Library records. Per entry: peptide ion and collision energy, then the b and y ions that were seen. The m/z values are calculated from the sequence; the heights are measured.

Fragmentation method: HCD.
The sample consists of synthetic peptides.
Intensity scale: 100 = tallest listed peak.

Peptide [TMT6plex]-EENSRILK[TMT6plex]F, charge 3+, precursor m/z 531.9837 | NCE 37
166.086 ... 12 "y1";
359.213 ... 29 "b1";
423.219 ... 52 "b5^2";
479.761 ... 5 "b6^2";
488.255 ... 49 "b2";
496.826 ... 9 "y6^2";
523.344 ... 100 "y2";
536.303 ... 12 "b7^2";
553.848 ... 21 "y7^2";
602.298 ... 55 "b3";
618.369 ... 28 "y8^2";
636.428 ... 89 "y3";
689.330 ... 36 "b4";
749.512 ... 59 "y4";
1071.600 ... 5 "b7"

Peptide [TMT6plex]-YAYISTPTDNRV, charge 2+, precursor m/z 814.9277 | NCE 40
274.187 ... 5 "y2";
388.230 ... 100 "y3";
393.234 ... 54 "b1";
464.271 ... 56 "b2";
503.257 ... 4 "y4";
627.334 ... 60 "b3";
701.358 ... 9 "y6";
740.418 ... 22 "b4";
802.405 ... 3 "y7";
827.450 ... 16 "b5";
889.437 ... 7 "y8";
928.498 ... 5 "b6";
1002.521 ... 3 "y9";
1165.585 ... 5 "y10";
1236.622 ... 6 "y11";
1241.625 ... 3 "b9"

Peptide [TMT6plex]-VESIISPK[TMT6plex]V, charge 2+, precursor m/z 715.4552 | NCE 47
329.239 ... 55 "b1";
458.281 ... 68 "b2";
475.344 ... 10 "y2";
545.313 ... 100 "b3";
572.397 ... 56 "y3";
658.397 ... 45 "b4";
659.429 ... 36 "y4";
771.481 ... 19 "b5";
772.513 ... 11 "y5";
858.513 ... 8 "b6";
972.629 ... 2 "y7";
1101.672 ... 1 "y8"

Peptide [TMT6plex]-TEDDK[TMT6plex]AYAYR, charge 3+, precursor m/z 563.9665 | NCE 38
175.119 ... 92 "y1";
322.164 ... 4 "y5^2";
331.218 ... 12 "b1";
338.182 ... 6 "y2";
409.219 ... 9 "y3";
460.260 ... 12 "b2";
500.793 ... 95 "y6^2";
524.290 ... 32 "b5^2";
558.306 ... 100 "y7^2";
559.808 ... 82 "b6^2";
572.283 ... 10 "y4";
575.287 ... 58 "b3";
615.819 ... 18 "y8^2";
641.340 ... 76 "b7^2";
643.320 ... 10 "y5";
676.859 ... 95 "b8^2";
680.341 ... 18 "y9^2";
690.314 ... 52 "b4";
758.390 ... 64 "b9^2"

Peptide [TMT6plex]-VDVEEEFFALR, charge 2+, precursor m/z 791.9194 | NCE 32
175.119 ... 68 "y1";
288.203 ... 5 "y2";
329.239 ... 50 "b1";
359.240 ... 7 "y3";
444.266 ... 100 "b2";
506.309 ... 7 "y4";
543.334 ... 18 "b3";
653.377 ... 33 "y5";
672.377 ... 29 "b4";
782.420 ... 21 "y6";
801.419 ... 29 "b5";
911.462 ... 22 "y7";
930.462 ... 66 "b6";
1040.505 ... 20 "y8";
1077.530 ... 41 "b7";
1139.573 ... 56 "y9";
1224.599 ... 21 "b8";
1254.600 ... 51 "y10";
1295.636 ... 30 "b9";
1408.720 ... 17 "b10"

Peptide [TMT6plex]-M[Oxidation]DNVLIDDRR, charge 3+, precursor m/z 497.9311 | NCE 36
166.114 ... 100 "y2^2";
175.119 ... 34 "y1";
223.627 ... 76 "y3^2";
331.220 ... 20 "y2";
337.683 ... 9 "y5^2";
377.206 ... 4 "b1";
394.225 ... 11 "y6^2";
443.759 ... 3 "y7^2";
446.247 ... 9 "y3";
492.233 ... 5 "b2";
500.780 ... 24 "y8^2";
558.294 ... 15 "y9^2";
561.274 ... 9 "y4";
606.275 ... 23 "b3";
674.358 ... 8 "y5";
705.344 ... 18 "b4";
787.442 ... 3 "y6";
818.428 ... 5 "b5";
1046.539 ... 2 "b7";
1161.566 ... 2 "b8"

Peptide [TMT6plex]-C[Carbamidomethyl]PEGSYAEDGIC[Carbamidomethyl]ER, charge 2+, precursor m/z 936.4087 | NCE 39
175.119 ... 27 "y1";
304.162 ... 5 "y2";
390.201 ... 62 "b1";
464.192 ... 5 "y3";
487.254 ... 1 "b2";
577.276 ... 4 "y4";
616.296 ... 10 "b3";
634.298 ... 100 "y5";
673.318 ... 5 "b4";
749.325 ... 10 "y6";
760.350 ... 10 "b5";
878.367 ... 3 "y7";
923.413 ... 7 "b6";
949.404 ... 4 "y8";
994.450 ... 5 "b7";
1112.468 ... 3 "y9";
1123.493 ... 2 "b8";
1199.500 ... 2 "y10";
1238.520 ... 7 "b9";
1256.521 ... 7 "y11";
1295.541 ... 4 "b10";
1385.564 ... 1 "y12";
1482.617 ... 9 "y13"

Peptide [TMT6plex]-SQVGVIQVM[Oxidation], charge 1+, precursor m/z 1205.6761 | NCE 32
166.053 ... 3 "y1";
265.122 ... 4 "y2";
317.202 ... 6 "b1";
445.261 ... 31 "b2";
506.264 ... 3 "y4";
544.329 ... 33 "b3";
601.351 ... 48 "b4";
700.419 ... 100 "b5";
813.503 ... 74 "b6";
941.562 ... 77 "b7";
1040.630 ... 33 "b8"

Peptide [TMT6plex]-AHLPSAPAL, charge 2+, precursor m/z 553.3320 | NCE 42
132.102 ... 2 "y1";
203.139 ... 8 "y2";
300.192 ... 25 "y3";
301.207 ... 23 "b1";
324.705 ... 4 "b4^2";
368.221 ... 12 "b5^2";
371.229 ... 2 "y4";
403.740 ... 3 "b6^2";
438.266 ... 100 "b2";
551.350 ... 77 "b3";
648.403 ... 3 "b4";
735.435 ... 9 "b5";
806.472 ... 6 "b6"

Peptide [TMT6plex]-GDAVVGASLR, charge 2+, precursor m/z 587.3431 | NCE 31
175.119 ... 100 "y1";
287.192 ... 6 "b1";
288.203 ... 4 "y2";
375.235 ... 4 "y3";
402.219 ... 62 "b2";
473.256 ... 13 "b3";
503.294 ... 14 "y5";
572.324 ... 63 "b4";
602.362 ... 15 "y6";
671.393 ... 41 "b5";
701.430 ... 6 "y7";
728.414 ... 25 "b6";
772.468 ... 66 "y8";
799.451 ... 30 "b7";
886.483 ... 48 "b8";
887.495 ... 14 "y9";
999.567 ... 27 "b9"